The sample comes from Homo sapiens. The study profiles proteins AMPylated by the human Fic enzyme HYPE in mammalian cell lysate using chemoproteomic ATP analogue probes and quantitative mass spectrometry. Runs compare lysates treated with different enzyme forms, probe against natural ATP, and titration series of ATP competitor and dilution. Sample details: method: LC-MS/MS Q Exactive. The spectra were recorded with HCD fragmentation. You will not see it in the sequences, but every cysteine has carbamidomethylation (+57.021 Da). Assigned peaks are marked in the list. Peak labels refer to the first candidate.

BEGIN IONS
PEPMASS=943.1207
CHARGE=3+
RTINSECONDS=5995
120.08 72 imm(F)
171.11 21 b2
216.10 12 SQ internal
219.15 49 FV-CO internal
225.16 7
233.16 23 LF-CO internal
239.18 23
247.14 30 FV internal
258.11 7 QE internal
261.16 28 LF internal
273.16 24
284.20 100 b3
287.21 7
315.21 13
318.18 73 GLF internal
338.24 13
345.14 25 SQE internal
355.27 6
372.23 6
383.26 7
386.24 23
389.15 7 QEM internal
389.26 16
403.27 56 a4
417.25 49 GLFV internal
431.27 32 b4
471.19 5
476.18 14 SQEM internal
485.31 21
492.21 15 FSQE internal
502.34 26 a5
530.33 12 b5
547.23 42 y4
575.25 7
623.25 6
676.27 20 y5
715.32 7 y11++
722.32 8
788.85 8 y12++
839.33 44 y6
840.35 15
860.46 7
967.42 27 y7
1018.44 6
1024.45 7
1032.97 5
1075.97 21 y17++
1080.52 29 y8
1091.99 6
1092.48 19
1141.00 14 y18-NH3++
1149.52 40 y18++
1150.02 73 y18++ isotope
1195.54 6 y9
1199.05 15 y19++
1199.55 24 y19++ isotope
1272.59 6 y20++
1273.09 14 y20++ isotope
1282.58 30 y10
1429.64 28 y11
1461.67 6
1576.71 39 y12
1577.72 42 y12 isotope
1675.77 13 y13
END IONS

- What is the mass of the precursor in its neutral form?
  2826.340 Da, from (m/z − 1.00728) × 3.

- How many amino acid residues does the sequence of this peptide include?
  A total of 23 residues.

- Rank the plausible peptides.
  LGLFVFSQEMVFFSDLKYECRDP, probability 99%

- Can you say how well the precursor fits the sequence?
  Expected m/z 943.1205; deviation +0.2 ppm.